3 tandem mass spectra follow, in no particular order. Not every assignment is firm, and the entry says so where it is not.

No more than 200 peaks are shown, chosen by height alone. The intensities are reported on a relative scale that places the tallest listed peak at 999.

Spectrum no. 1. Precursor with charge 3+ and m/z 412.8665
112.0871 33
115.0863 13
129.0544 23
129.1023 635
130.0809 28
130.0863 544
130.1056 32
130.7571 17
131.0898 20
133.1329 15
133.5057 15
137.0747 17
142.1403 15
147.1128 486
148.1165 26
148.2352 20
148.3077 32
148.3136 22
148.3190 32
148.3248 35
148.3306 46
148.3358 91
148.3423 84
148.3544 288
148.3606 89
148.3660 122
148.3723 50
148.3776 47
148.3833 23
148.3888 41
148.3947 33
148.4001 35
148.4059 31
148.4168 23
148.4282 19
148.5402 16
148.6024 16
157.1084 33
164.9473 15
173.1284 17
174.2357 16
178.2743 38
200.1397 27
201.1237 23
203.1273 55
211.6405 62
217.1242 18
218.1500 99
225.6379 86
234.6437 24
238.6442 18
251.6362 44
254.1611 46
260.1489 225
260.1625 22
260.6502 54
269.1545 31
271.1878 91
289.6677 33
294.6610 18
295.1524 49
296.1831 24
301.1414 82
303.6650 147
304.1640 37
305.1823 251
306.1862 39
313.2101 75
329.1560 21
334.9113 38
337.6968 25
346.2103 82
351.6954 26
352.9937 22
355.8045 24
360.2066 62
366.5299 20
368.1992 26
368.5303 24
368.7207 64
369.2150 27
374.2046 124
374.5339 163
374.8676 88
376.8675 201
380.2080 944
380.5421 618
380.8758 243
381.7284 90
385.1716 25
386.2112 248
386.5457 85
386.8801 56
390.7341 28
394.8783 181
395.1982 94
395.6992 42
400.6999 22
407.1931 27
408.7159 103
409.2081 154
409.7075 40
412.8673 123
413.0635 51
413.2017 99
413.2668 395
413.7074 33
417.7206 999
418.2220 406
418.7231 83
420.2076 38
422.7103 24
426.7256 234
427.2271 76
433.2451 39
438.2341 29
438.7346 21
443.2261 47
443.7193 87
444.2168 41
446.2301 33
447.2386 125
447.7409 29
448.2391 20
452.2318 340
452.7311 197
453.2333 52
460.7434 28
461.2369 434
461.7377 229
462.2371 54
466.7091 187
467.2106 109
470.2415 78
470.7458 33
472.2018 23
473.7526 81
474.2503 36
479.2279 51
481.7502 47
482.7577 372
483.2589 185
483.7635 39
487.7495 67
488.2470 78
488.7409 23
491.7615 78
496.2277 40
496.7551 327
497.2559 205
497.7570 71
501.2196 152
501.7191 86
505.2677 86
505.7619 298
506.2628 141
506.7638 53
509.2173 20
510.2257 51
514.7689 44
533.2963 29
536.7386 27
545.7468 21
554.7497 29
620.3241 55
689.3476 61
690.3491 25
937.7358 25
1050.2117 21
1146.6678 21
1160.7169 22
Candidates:
#1 RRHS[Phospho]SLDSAK	highly likely
#2 RRHSS[Phospho]LDSAK	less likely
Identified fragments, assuming the first: 147.11 [y1+], 218.15 [y2+], 305.18 [y3+], 420.21 [y4+], 533.30 [y5+], 620.32 [y6+], 313.21 [b2+], 157.11 [b2++], 225.64 [b3++], 466.71 [b7++], 510.23 [b8++], 545.75 [b9++], 129.10 [y1-H2O+], 130.09 [y1-NH3+], 200.14 [y2-H2O+], 201.12 [y2-NH3+], 689.35 [y7-H3PO4+], 491.76 [y9-H3PO4++], 296.18 [b2-NH3+], 433.25 [b3-NH3+], 217.12 [b3-NH3++], 260.15 [b4-H3PO4++], 303.67 [b5-H3PO4++], 360.21 [b6-H3PO4++], 417.72 [b7-H3PO4++], 461.24 [b8-H3PO4++], 501.22 [b8-H2O++], 496.76 [b9-H3PO4++], 536.74 [b9-H2O++], 380.21 [precursor-H3PO4+++], 407.19 [precursor-NH3+++], 412.87 [precursor+++], 112.09 [imm R-NH3], 130.11 [y1-H2O+ M+1], 131.09 [y1-NH3+ M+1], 148.12 [y1+ M+1], 260.65 [b4-H3PO4++ M+1], 304.16 [b5-H3PO4++ M+1], 306.19 [y3+ M+1], 380.54 [precursor-H3PO4+++ M+1], 380.88 [precursor-H3PO4+++ M+2], 413.20 [precursor+++ M+1], 418.22 [b7-H3PO4++ M+1], 418.72 [b7-H3PO4++ M+2], 461.74 [b8-H3PO4++ M+1], 462.24 [b8-H3PO4++ M+2], 467.21 [b7++ M+1], 497.26 [b9-H3PO4++ M+1], 497.76 [b9-H3PO4++ M+2], 501.72 [b8-H2O++ M+1], 690.35 [y7-H3PO4+ M+1]

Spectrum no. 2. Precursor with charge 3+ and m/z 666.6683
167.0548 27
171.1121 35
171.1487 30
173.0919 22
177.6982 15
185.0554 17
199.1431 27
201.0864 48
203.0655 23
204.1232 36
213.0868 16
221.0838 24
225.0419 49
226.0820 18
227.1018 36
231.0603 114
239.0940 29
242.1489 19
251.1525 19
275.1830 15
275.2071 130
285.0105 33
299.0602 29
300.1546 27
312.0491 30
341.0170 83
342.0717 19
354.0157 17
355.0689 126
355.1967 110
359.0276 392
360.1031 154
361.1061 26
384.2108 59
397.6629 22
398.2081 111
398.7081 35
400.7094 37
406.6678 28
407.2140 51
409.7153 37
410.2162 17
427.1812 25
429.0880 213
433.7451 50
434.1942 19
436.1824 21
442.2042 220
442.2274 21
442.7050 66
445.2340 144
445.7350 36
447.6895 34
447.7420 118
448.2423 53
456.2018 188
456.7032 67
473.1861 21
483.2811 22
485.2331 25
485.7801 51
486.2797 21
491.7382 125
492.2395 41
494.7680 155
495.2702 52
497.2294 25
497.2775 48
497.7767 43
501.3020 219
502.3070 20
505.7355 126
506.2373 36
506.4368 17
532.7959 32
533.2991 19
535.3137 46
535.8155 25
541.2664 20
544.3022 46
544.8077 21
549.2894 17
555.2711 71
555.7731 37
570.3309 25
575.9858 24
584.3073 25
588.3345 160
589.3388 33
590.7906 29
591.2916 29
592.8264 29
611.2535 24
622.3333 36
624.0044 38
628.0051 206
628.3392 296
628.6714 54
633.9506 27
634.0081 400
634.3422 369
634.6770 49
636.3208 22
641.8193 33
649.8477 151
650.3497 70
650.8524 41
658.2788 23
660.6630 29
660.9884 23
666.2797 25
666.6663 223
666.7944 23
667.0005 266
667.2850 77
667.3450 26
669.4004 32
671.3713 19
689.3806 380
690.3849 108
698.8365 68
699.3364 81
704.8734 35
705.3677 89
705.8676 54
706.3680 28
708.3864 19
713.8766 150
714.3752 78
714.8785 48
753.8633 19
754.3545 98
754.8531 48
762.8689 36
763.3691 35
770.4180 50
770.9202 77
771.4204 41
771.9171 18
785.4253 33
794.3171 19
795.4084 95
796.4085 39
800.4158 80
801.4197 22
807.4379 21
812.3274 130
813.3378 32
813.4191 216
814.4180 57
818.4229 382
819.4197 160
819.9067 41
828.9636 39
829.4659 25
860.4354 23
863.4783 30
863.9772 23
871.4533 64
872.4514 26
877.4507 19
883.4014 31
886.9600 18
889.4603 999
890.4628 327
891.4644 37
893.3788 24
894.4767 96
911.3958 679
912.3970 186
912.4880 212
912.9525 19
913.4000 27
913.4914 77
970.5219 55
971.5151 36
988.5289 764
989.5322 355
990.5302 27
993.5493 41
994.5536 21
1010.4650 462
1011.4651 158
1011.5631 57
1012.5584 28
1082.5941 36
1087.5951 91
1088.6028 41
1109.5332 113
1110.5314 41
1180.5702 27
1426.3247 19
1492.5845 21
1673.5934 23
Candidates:
#1 S[Phospho]SSLRSNVVVAETSPEKK	more likely than not
#2 SS[Phospho]SLRSNVVVAETSPEKK	less likely
#3 SSS[Phospho]LRSNVVVAETSPEKK	less likely
Identified fragments, assuming the first: 275.21 [y2+], 501.30 [y4+], 251.15 [y4++], 588.33 [y5+], 689.38 [y6+], 818.42 [y7+], 409.72 [y7++], 889.46 [y8+], 445.23 [y8++], 988.53 [y9+], 494.77 [y9++], 1087.60 [y10+], 544.30 [y10++], 828.96 [y15++], 342.07 [b3+], 611.25 [b5+], 812.33 [b7+], 406.67 [b7++], 911.40 [b8+], 456.20 [b8++], 1010.47 [b9+], 505.74 [b9++], 1109.53 [b10+], 555.27 [b10++], 1180.57 [b11+], 590.79 [b11++], 242.15 [y4-H2O++], 671.37 [y6-H2O+], 800.42 [y7-H2O+], 400.71 [y7-H2O++], 871.45 [y8-H2O+], 970.52 [y9-H2O+], 863.48 [y16-H2O++], 794.32 [b7-H2O+], 397.66 [b7-H2O++], 813.42 [b8-H3PO4+], 893.38 [b8-H2O+], 407.21 [b8-H3PO4++], 447.69 [b8-NH3++], 912.49 [b9-H3PO4+], 1011.56 [b10-H3PO4+], 1082.59 [b11-H3PO4+], 877.45 [b17-H3PO4++], 883.40 [a8+], 634.01 [precursor-H3PO4+++], 660.66 [precursor-H2O+++], 660.99 [precursor-NH3+++], 666.67 [precursor+++], 171.11 [internal VA], 171.15 [internal VV-CO], 173.09 [internal AE-CO], 199.14 [internal VV], 201.09 [internal AE], 227.10 [internal PE], 300.15 [internal VAE], 355.20 [internal PEK], 442.23 [internal SPEK], 410.22 [y7++ M+1], 445.74 [y8++ M+1], 456.70 [b8++ M+1], 495.27 [y9++ M+1], 502.31 [y4+ M+1], 506.24 [b9++ M+1], 544.81 [y10++ M+1], 555.77 [b10++ M+1], 589.34 [y5+ M+1], 591.29 [b11++ M+1], 634.34 [precursor-H3PO4+++ M+1], 634.68 [precursor-H3PO4+++ M+2], 667.00 [precursor+++ M+1], 667.35 [precursor+++ M+2], 690.38 [y6+ M+1], 801.42 [y7-H2O+ M+1], 813.34 [b7+ M+1], 814.42 [b8-H3PO4+ M+1], 819.42 [y7+ M+1], 829.47 [y15++ M+1], 863.98 [y16-H2O++ M+1], 872.45 [y8-H2O+ M+1], 890.46 [y8+ M+1], 891.46 [y8+ M+2], 912.40 [b8+ M+1], 913.40 [b8+ M+2], 913.49 [b9-H3PO4+ M+1], 971.52 [y9-H2O+ M+1], 989.53 [y9+ M+1], 990.53 [y9+ M+2], 1011.47 [b9+ M+1], 1012.56 [b10-H3PO4+ M+1], 1088.60 [y10+ M+1], 1110.53 [b10+ M+1]

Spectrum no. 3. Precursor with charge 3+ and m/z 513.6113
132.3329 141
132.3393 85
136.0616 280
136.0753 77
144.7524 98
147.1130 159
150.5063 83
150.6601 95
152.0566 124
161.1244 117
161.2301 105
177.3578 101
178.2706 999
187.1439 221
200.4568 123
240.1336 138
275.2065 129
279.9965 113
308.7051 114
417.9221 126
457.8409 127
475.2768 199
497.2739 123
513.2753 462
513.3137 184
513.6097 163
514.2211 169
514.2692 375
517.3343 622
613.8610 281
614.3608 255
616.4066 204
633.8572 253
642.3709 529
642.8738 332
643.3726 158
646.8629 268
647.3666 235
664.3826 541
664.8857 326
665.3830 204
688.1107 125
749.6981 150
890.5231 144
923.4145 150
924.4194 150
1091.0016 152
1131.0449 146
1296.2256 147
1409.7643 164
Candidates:
#1 ITS[Phospho]KIDANVIEKK	highly likely
Identified fragments: 147.11 [y1+], 275.21 [y2+], 517.33 [y4+], 616.41 [y5+], 308.71 [y5++], 923.41 [b8+], 613.86 [y11-H3PO4++], 664.38 [y12-H3PO4++], 187.14 [a2+], 513.61 [precursor+++], 614.36 [y11-H3PO4++ M+1], 664.89 [y12-H3PO4++ M+1], 665.38 [y12-H3PO4++ M+2], 924.42 [b8+ M+1]

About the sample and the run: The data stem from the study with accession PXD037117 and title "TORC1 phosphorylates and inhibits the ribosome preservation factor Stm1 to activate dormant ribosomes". Species listed for the study: Saccharomyces cerevisiae and Homo sapiens. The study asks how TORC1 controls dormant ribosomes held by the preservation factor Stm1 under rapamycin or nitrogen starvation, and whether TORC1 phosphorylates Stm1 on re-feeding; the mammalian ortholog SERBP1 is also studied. Instrument used: Orbitrap Fusion Lumos.